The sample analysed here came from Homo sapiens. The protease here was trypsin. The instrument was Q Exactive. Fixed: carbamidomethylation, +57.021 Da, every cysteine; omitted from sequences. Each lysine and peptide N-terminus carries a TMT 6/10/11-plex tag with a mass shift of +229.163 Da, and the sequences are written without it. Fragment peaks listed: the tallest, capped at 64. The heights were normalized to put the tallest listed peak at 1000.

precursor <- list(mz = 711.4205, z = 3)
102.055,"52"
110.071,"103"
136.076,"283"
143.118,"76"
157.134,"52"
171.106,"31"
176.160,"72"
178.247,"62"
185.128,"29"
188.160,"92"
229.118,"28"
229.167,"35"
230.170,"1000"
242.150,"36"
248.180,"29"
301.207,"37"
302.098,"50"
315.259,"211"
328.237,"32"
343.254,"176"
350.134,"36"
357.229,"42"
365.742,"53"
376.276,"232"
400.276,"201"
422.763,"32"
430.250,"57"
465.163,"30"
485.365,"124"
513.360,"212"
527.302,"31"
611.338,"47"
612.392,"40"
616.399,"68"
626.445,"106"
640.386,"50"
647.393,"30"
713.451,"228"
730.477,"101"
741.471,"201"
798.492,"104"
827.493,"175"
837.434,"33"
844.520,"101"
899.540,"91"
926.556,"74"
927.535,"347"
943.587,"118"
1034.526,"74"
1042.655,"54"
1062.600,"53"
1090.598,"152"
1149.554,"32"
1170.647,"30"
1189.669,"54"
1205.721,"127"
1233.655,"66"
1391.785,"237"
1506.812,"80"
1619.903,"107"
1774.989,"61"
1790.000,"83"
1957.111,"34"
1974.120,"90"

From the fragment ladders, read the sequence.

Charge 3+ and m/z 711.4205 put the neutral mass of the precursor at 2131.240 Da.

Starting from water plus a proton (19.018), the y series reads from the C-terminus:
y1 376.276: +357.258 = K(+229.16)
y(n) 730.477: +354.201 = a stretch that the mass alone does not identify
y(n) 844.520: +114.043 = N
y(n) 943.587: +99.067 = V
y(n) 1042.655: +99.068 = V
y(n) 1205.721: +163.066 = Y
y(n) 1391.785: +186.064 = possibly W, or A + D, or E + G
y(n) 1506.812: +115.027 = D
y(n) 1619.903: +113.091 = L/I
y(n) 1790.000: +170.097 = possibly A + V, or G + L/I
Beyond the last y ion, up to the whole peptide (MH+): 342.25 = L/I with the terminal +229.16

b-ion ladder, read starting at the N-terminus, from a single proton (1.007):
b1 343.254: +342.247 = L/I with the terminal +229.16
b2 400.276: +57.022 = G
b3 513.360: +113.084 = L/I
b4 626.445: +113.085 = L/I
b5 741.471: +115.026 = D
b6 798.492: +57.021 = G
b7 927.535: +129.043 = E
b8 1090.598: +163.063 = Y
b9 1189.669: +99.071 = V

Sequence with mass gaps: LGLLDGEYVVN[gap 354.201]K. L = Leu or Ile.

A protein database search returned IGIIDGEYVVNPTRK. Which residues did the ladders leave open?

The gap of 354.201 is PTR, calculated 354.202.
Peptide mass: 2131.241 Da (calculated).

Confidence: 99%
Peak annotations: 102.055 is E immonium, 136.076 is Y immonium, 229.118 is int. ID, 230.170 is tag ion, 302.098 is int. DGE, 315.259 is a1+, 343.254 is b1+, 350.134 is int. GEY, 357.229 is y4-NH3++, 365.742 is y4++, 376.276 is y1+, 400.276 is b2+, 422.763 is y5++, 465.163 is int. DGEY, 485.365 is a3+, 513.360 is b3+, 616.399 is y3-NH3+, 626.445 is b4+, 713.451 is y4-NH3+, 730.477 is y4+, 741.471 is b5+, 798.492 is b6+, 827.493 is y5-NH3+, 844.520 is y5+, 899.540 is a7+, 926.556 is y6-NH3+, 927.535 is b7+, 943.587 is y6+, 1042.655 is y7+, 1062.600 is a8+, 1090.598 is b8+, 1189.669 is b9+, 1205.721 is y8+, 1391.785 is y10+, 1506.812 is y11+, 1619.903 is y12+, 1790.000 is y14+